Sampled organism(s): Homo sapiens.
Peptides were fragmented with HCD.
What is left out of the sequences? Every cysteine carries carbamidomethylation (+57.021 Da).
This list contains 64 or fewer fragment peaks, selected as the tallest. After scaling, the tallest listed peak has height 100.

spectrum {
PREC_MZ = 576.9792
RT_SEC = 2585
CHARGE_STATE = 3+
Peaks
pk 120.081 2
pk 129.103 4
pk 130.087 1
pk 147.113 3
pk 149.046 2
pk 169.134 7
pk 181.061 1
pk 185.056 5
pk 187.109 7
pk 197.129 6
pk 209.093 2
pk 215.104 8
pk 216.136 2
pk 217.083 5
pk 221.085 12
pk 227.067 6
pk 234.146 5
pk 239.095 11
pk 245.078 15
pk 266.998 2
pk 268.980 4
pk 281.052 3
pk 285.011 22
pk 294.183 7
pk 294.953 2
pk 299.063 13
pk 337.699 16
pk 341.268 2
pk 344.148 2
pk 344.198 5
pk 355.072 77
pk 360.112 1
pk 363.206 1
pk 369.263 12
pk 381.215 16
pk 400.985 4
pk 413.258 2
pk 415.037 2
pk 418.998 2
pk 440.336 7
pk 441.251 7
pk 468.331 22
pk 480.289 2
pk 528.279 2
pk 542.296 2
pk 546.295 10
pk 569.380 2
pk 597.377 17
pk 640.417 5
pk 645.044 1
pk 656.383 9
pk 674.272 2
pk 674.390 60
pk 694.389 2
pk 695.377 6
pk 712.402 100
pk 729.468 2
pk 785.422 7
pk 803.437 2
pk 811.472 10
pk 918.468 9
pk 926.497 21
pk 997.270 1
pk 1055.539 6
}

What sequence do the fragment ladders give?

Precursor: m/z 576.9792; charge: 3+; neutral mass: 1727.916 Da.

y series (read from the C-terminus; start 19.018, water plus a proton):
y1 147.113: +128.095 = K
y2 234.146: +87.033 = S
y3 381.215: +147.069 = F
y4 480.289: +99.074 = V
y6 674.390: +194.101 = possibly P + P
y7 803.437: +129.047 = E
y8 918.468: +115.031 = D
Going from the last y ion to the whole peptide (MH+): 810.46 = a gap of unknown composition

In the b series, reading runs from the N-terminus and begins at a proton (1.007):
b ion 369.263: +368.256 = a gap of unknown composition
b ion 468.331: +99.068 = V
b ion 597.377: +129.046 = E
b ion 712.402: +115.025 = D
b ion 811.472: +99.070 = V
b ion 926.497: +115.025 = D
b ion 1055.539: +129.042 = E

So far the sequence reads <368.256>VEDVDE<194.101>VFSK, with masses in place of the unread parts.

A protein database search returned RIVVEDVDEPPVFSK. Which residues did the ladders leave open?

368.256 = RIV (calculated 368.254)
194.101 = PP (calculated 194.106)
Whole peptide: calculated 1727.909 Da, measured 1727.916.

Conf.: very strong, 99%
Assigned peaks:
  120.081 immonium F
  129.103 y1-H2O
  130.087 y1-NH3
  147.113 y1
  169.134 PV-CO internal
  187.109 DV-CO internal
  197.129 PV internal
  215.104 DV internal
  216.136 y2-H2O
  217.083 ED-CO internal
  227.067 ED-H2O internal
  234.146 y2
  245.078 ED internal
  294.183 PPV internal
  337.699 y6++
  341.268 a3
  344.148 VED internal
  344.198 PVF internal
  363.206 y3-H2O
  369.263 b3
  381.215 y3
  440.336 a4
  441.251 PPVF internal
  468.331 b4
  480.289 y4
  528.279 b9++
  569.380 a5
  597.377 b5
  656.383 y6-H2O
  674.390 y6
  694.389 b6-H2O
  695.377 b6-NH3
  712.402 b6
  785.422 y7-H2O
  803.437 y7
  811.472 b7
  918.468 y8
  926.497 b8
  1055.539 b9